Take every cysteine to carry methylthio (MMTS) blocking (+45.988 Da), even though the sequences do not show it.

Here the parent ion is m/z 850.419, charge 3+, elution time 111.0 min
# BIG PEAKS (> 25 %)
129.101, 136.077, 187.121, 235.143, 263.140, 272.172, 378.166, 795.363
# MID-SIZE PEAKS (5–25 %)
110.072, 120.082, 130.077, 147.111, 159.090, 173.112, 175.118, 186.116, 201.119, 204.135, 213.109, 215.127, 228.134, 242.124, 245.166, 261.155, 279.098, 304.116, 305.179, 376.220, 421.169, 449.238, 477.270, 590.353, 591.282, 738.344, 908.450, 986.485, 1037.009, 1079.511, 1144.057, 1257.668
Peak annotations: y1 +K = 147.111 | y2 +G = 204.135 | y3 +T = 305.179 | y4 +A = 376.220 | y5 +T = 477.270 | y6 +L = 590.353 | y13 = 1257.668 | y19^2 = 986.485 | y22^2 +DVT = 1144.057 | b2 +VY = 263.140 | b3 +D = 378.166 | b19^2 = 1037.009 | y1-H2O = 129.101 | a2 = 235.143 | int YD = 279.098 | int TSFL = 449.238 | imm H = 110.072 | imm F = 120.082 | imm Y = 136.077
Suggested sequence: VYDVTSFLDDHPGGDEVLLTATGK (90%)
PTMs: none; Backbone bonds with an ion: 10 of 23; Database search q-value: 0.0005; Protein: Cytochrome b5 heme-binding domain-containing protein (KY290_004091, A0ABQ7WUQ3); Position in protein: 27-50; Protein's organism: Solanum tuberosum; Precursor neutral mass: 2548.235 Da; Stretches of unproven order: V1-Y2, V4-T5, S6-H11, P12-L18

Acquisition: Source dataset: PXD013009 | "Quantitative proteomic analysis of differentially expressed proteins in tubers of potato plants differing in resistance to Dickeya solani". The sample is from Solanum tuberosum. Recorded for this sample: material: tuber tissue. The proteins were cleaved with trypsin. The data come from Q Exactive.